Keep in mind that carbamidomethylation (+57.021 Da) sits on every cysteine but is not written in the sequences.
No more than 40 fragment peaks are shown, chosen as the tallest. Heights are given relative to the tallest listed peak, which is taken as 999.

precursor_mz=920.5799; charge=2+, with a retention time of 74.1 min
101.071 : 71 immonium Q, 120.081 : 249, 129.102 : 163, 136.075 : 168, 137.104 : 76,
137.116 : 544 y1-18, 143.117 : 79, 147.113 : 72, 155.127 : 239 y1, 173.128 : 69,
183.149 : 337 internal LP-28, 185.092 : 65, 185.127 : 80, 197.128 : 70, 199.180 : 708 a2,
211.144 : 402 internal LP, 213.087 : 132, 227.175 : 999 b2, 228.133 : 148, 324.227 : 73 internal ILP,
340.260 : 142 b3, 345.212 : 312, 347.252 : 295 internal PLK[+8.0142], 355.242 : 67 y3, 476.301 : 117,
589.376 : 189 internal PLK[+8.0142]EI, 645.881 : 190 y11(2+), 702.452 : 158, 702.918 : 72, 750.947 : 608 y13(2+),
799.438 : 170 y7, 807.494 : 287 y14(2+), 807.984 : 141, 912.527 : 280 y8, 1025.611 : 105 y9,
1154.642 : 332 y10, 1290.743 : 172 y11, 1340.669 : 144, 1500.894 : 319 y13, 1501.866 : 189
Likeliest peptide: LILPLK[+8.0142]EILQNTTSLK[+8.0142], probability 99%
Modified residues: a heavy SILAC label on K6 and a heavy SILAC label on K16
Calculated monoisotopic mass: 1839.1416 Da
Mass error: +2.0 ppm
Share of listed intensity explained: 72%
Cleavages seen: 9 of 15
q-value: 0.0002
Source protein: Small subunit processome component 20 homolog (UTP20, O75691)
Residues: 1980-1995
Precursor neutral mass: 1839.145 Da

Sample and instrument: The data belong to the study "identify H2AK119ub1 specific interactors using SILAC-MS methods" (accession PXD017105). Biological source: Homo sapiens. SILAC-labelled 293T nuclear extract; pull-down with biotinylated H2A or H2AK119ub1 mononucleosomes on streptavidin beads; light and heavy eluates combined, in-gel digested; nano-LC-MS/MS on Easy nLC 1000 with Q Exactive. Recorded for this sample: strain: HEK293T; material: nuclear extract pull-down; extract: mononucleosome pull-down, in-gel digest; bait: H2AK119ub1 mononucleosome and unmodified H2A mononucleosome mixed. The peptides come from proteins digested with trypsin. How were the spectra acquired? On Q Exactive, using HCD.